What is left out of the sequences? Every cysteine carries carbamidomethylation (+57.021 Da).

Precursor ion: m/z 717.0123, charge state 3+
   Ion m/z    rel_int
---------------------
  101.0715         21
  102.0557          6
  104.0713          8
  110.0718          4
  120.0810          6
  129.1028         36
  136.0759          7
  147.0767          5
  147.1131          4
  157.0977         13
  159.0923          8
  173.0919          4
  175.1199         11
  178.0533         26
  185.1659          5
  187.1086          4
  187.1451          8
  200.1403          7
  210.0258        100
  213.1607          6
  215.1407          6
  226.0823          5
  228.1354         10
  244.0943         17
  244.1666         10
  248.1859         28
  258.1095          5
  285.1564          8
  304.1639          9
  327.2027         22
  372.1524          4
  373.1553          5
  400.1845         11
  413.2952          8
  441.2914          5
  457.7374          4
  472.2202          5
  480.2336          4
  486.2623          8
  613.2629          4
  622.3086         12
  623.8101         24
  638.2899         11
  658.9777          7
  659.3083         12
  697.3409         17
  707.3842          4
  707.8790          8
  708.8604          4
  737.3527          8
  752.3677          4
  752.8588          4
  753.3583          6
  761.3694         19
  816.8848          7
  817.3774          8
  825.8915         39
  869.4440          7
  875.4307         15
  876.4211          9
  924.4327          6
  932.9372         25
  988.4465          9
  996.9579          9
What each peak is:
175.1199	y1
304.1639	y2
623.8101	y11²⁺
697.3409	y12²⁺
761.3694	y13²⁺
825.8915	y14²⁺
875.4307	y15²⁺
932.9372	y16²⁺
996.9579	y17²⁺
157.0977	b2
285.1564	b3
400.1845	b4
659.3083	y5-NH3
752.3677	y13-H2O²⁺
752.8588	y13-NH3²⁺
816.8848	y14-H2O²⁺
817.3774	y14-NH3²⁺
924.4327	y16-NH3²⁺
988.4465	y17-NH3²⁺
129.1028	a2
101.0715	Imm-Q
102.0557	Imm-E
120.0810	Imm-F
753.3583	y13-NH3²⁺ 13C
Likeliest peptide: GVQDVEQFPETVGSSREER
Certainty: 0.99
Runners-up: none
Elemental formula: C89H141N27O35 | Calculated monoisotopic mass: 2148.0083 Da | Order taken from the database: G1-V2, P9-E17

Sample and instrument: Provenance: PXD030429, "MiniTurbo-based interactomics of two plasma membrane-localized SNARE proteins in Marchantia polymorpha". The analysed material came from Marchantia polymorpha. Streptavidin or Myc-Trap pulldown, on-bead trypsin digestion, stage-tip desalting; nanoLC C18 (EASY-nLC) coupled to Q Exactive (Plus), DDA Top10/Top15 HCD. The peptides result from digestion with trypsin. Setup: Q Exactive, HCD.